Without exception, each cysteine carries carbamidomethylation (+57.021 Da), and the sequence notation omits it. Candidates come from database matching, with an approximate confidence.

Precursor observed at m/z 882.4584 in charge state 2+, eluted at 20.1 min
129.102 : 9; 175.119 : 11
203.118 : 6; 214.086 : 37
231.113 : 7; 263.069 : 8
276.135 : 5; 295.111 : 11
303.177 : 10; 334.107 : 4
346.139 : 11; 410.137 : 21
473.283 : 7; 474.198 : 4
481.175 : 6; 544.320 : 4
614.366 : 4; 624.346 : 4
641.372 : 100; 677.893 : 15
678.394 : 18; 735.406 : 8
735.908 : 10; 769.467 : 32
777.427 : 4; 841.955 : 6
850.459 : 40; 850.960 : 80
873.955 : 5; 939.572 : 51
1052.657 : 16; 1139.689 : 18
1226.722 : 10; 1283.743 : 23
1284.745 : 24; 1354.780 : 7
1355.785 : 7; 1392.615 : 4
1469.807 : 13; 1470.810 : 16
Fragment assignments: 175.119 y1 +R, 303.177 y3 +GA, 473.283 y5 +GL, 544.320 y6 +A, 641.372 y7 +P, 769.467 y8 +K, 939.572 y10 +GL, 1052.657 y11 +L, 1139.689 y12 +S, 1226.722 y13 +S, 1283.743 y14 +G, 1354.780 y15 +A, 677.893 y15²⁺, 1469.807 y16 +D, 735.406 y16²⁺, 295.111 b2 +FM[+15.9949], 410.137 b3 +D, 481.175 b4 +A, 624.346 y7-NH3, 231.113 b2-CH4SO, 346.139 b3-CH4SO, 474.198 b5-CH4SO, 850.459 prec-CH4SO²⁺, 263.069 M[+15.9949]D internal, 334.107 M[+15.9949]DA internal, 678.394 y15²⁺ iso1, 735.908 y16²⁺ iso1, 850.960 prec-CH4SO²⁺ iso1, 1284.745 y14 iso1, 1355.785 y15 iso1, 1470.810 y16 iso1
ID: FM[+15.9949]DAGSSLGLKPAGLGAR (99%)
Chemical formula: C76H126N22O24S
Calculated mass: 1762.9036 Da
Precursor mass error: -0.8 ppm
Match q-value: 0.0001
Protein's organism: Coprothermobacter proteolyticus
Measured neutral mass: 1762.902 Da

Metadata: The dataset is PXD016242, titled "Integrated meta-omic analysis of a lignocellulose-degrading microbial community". Experimental condition: organism: SEM1b microbial consortium (Ruminiclostridium thermocellum, Coprothermobacter proteolyticus, Methanothermobacter thermautotrophicus and others); material: cells from culture; medium: spruce cellulose medium; time: 13 h. For digestion, trypsin was used. These are HCD spectra acquired on Q Exactive.